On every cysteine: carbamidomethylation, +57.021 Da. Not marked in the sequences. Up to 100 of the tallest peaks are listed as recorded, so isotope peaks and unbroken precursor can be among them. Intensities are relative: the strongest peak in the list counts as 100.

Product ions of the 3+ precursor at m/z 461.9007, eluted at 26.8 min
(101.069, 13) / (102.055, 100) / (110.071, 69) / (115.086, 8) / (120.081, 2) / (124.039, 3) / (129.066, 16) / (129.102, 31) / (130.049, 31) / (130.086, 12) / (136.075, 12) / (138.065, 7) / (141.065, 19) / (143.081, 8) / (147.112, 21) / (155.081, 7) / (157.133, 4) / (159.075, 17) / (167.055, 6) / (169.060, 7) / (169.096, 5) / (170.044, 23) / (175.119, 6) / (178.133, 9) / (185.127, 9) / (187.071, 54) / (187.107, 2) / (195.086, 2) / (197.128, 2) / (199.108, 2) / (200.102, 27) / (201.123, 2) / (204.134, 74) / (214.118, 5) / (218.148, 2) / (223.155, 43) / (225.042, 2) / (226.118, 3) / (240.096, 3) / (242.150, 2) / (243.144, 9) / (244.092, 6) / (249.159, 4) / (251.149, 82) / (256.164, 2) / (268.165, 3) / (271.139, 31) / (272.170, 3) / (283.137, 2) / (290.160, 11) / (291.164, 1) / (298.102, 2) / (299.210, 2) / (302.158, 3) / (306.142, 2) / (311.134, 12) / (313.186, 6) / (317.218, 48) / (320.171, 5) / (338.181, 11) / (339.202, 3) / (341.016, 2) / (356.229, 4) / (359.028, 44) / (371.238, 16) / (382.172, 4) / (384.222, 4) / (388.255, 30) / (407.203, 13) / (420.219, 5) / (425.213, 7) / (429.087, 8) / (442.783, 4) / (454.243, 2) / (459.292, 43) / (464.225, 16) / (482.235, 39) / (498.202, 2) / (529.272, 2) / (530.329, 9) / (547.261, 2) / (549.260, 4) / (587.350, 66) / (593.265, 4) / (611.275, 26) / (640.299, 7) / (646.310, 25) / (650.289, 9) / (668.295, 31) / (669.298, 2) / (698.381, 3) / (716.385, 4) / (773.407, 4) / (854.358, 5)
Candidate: HLSSGEGEGAAALGK [very high, 99%]
Modifications: none; Elemental formula: C57H94N18O22; Theoretical neutral mass: 1382.6790 Da; Matched intensity: 76%; Cleavages seen: 13 of 14; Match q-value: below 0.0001
Peak assignments:
y1	147.112
y2	204.134
y3	317.218
y4	388.255
y5	459.292
y6	530.329
y7	587.350
y8	716.385
y9	773.407
b2	251.149
b3	338.181
b4	425.213
b5	482.235
b6	611.275
b6(2+)	306.142
b7	668.295
b9	854.358
y1-H2O	129.102
y1-NH3	130.086
y2-NH3	187.107
y8-H2O	698.381
b3-H2O	320.171
b4-H2O	407.203
b5-H2O	464.225
b6-H2O	593.265
b7-H2O	650.289
a2	223.155
a5	454.243
a7	640.299
GA-CO internal	101.069
AA-CO internal	115.086
GA internal	129.066
AA internal	143.081
AL-CO internal	157.133
GE-CO internal	159.075
GE-H2O internal	169.060
AL internal	185.127
GE internal	187.071
GAA internal	200.102
LS internal	201.123
AAA internal	214.118
ALG internal	242.150
GEG internal	244.092
AAL internal	256.164
GAAA internal	271.139
AALG internal	313.186
imm E	102.055
imm H	110.071
b7+i	669.298

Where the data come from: Sample conditions: material: cell pellet. The proteins were cleaved with trypsin. Instrument used: Q Exactive.